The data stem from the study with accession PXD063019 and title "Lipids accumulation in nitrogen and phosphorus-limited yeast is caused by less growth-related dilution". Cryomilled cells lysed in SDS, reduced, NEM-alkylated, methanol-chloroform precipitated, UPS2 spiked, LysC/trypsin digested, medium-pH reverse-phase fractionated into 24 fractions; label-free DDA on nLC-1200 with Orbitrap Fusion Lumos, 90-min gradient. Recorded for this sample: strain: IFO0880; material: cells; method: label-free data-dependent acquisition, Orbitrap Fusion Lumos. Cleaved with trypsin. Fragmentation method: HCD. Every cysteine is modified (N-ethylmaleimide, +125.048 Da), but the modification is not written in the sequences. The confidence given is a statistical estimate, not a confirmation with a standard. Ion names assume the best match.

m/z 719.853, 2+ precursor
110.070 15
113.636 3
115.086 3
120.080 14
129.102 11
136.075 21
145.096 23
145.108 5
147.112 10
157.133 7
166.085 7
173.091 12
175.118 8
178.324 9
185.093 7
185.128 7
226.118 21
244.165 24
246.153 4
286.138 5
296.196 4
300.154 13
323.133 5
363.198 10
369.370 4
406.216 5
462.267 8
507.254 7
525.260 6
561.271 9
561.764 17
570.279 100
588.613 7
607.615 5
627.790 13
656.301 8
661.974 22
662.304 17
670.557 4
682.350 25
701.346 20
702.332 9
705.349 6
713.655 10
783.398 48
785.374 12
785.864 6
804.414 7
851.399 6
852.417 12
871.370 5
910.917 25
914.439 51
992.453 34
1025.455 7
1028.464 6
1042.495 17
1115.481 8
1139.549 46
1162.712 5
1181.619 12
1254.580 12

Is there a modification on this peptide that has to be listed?
Negative.

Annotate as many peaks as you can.
136.075 → immonium Y
157.133 → a2
175.118 → y1
185.128 → b2
226.118 → int. PQ
300.154 → b3
363.198 → y3
462.267 → y4
507.254 → b5-H2O
525.260 → b5
561.271 → y10-H2O^2
561.764 → y10-NH3^2
570.279 → y10^2
627.790 → y11^2
656.301 → b6
682.350 → y6
783.398 → y7
914.439 → y8
1042.495 → y9
1139.549 → y10
1254.580 → y11

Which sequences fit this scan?
LADPQMTGYVSTR
Est. probability: 99%

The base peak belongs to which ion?
m/z 570.279 is assigned as y10^2, that is, the last 10 residues (PQMTGYVSTR), charge 2+.